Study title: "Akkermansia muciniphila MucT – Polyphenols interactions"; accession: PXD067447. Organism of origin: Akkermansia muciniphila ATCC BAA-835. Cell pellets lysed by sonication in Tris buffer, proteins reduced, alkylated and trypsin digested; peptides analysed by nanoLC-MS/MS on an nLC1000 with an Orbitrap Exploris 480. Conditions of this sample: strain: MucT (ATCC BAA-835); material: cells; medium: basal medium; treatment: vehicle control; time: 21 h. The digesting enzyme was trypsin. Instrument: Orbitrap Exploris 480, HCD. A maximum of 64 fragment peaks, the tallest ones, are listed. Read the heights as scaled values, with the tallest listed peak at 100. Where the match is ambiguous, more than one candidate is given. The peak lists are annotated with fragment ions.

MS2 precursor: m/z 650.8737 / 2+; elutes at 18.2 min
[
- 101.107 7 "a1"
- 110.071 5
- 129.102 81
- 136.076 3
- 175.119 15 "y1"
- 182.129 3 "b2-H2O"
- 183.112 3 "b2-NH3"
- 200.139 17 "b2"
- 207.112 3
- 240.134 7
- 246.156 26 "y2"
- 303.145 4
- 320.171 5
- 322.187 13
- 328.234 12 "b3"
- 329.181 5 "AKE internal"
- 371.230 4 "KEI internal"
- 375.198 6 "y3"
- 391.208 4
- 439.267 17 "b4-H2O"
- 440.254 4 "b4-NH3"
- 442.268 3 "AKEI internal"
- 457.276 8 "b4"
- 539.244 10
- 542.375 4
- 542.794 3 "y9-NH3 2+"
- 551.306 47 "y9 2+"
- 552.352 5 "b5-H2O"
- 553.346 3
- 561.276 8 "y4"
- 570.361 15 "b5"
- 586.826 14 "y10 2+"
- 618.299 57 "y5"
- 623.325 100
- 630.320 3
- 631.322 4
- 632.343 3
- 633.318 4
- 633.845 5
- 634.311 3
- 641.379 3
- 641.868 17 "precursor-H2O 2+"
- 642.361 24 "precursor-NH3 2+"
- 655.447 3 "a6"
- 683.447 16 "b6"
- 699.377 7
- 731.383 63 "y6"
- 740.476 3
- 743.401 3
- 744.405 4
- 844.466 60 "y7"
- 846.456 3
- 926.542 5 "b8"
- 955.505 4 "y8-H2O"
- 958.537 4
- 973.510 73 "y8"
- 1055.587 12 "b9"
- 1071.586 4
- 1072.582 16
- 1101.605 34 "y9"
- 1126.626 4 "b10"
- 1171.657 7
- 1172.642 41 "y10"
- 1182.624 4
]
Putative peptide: KAKEILGWEAR (99%)
Monoisotopic mass: 1299.7299 Da
Error: +2.2 ppm
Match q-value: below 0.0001
Residues the ladder does not order: none